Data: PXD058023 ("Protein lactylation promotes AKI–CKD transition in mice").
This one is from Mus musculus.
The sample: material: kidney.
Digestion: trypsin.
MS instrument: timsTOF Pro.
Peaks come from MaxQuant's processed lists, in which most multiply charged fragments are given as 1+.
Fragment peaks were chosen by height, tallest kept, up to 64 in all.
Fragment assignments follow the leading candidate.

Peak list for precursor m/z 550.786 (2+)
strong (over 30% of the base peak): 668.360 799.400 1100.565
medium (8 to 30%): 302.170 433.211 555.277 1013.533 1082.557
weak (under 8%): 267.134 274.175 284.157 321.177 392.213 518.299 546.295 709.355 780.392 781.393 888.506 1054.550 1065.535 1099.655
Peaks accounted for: parent = 1100.565, y7 = 799.400, y6 = 668.360, y5 = 555.277, b2 = 302.170, y8 = 1013.533, b3 = 433.211, b4 = 546.295, y4 = 392.213, y3 = 321.177, a2 = 274.175, y7-H2O = 781.393, a4 = 518.299, b2-H2O = 284.157, b5 = 709.355, b6 = 780.392
Top hit: SK[+86.0368]MIYASSK - 90%
Mods: hydroxyisobutyrylation on K2; Elemental formula: C48H81N11O16S; Calculated mass: 1099.5583 Da; Matched intensity: 94%; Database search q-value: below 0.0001; Residues the ladder does not order: S7-K9